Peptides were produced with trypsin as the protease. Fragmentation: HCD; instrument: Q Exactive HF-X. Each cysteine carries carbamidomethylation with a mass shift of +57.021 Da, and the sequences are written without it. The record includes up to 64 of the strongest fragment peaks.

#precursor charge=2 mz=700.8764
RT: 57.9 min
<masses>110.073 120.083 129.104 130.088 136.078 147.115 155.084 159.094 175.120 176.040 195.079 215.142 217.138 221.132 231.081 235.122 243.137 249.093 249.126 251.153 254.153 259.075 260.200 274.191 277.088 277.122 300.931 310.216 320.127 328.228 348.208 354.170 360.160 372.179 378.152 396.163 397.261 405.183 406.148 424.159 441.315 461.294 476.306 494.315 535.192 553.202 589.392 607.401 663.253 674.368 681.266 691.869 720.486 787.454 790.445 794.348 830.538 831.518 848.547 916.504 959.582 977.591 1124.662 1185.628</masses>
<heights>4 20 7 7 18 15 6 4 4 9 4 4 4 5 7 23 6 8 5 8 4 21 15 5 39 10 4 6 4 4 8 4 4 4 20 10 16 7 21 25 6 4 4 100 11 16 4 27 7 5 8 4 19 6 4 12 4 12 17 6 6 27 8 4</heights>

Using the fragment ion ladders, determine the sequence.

For precursor m/z 700.8764 and charge 2+: neutral mass 1399.738 Da.

y ladder, starting at 19.018 for water plus a proton, read from the C-terminus:
y1 147.115: +128.097 = K
y2 260.200: +113.085 = L/I
y3 397.261: +137.061 = H
y4 494.315: +97.054 = P
y5 607.401: +113.086 = L/I
y6 720.486: +113.085 = L/I
y7 848.547: +128.061 = Q
y8 977.591: +129.044 = E
y9 1124.662: +147.071 = F
The gap from the last y ion to the whole peptide (MH+) is 276.08, which corresponds to a gap consistent with E + M(+15.99)

b ladder as read from the N-terminus, with a proton (1.007) as the base:
b1 176.040: +175.033 = M(+15.99) with the terminal +27.99
b2 277.088: +101.048 = T
b3 424.159: +147.071 = F
b4 553.202: +129.043 = E
b5 681.266: +128.064 = Q
b6 794.348: +113.082 = L/I

With a calculated mass of 1399.717 Da, (+27.99)-M(+15.99)TFEQILPHLK is the matched peptide. The steps do not tell L from I, so the letters chosen there are not shown by the ladders.

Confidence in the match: fairly high
Ion assignments:
494.315	y4+
277.088	b2+
977.591	y8+
607.401	y5+
424.159	b3+
235.122	internal PH
406.148	b3-H2O+
259.075	b2-H2O+
120.083	F immonium
720.486	y6+
848.547	y7+
553.202	b4+
397.261	y3+
147.115	y1+
260.200	y2+
794.348	b6+
831.518	y7-NH3+
535.192	b4-H2O+
277.122	internal FE
396.163	a3+
176.040	b1+
1124.662	y9+
348.208	internal LPH
249.093	a2+
681.266	b5+
251.153	internal HL
663.253	b5-H2O+
129.104	y1-H2O+
405.183	internal FEQ
130.088	y1-NH3+
959.582	y8-H2O+
221.132	internal TF-CO
249.126	internal TF
476.306	y4-H2O+
110.073	H immonium
461.294	internal ILPH
691.869	precursor-H2O++
360.160	b3-CH4SO+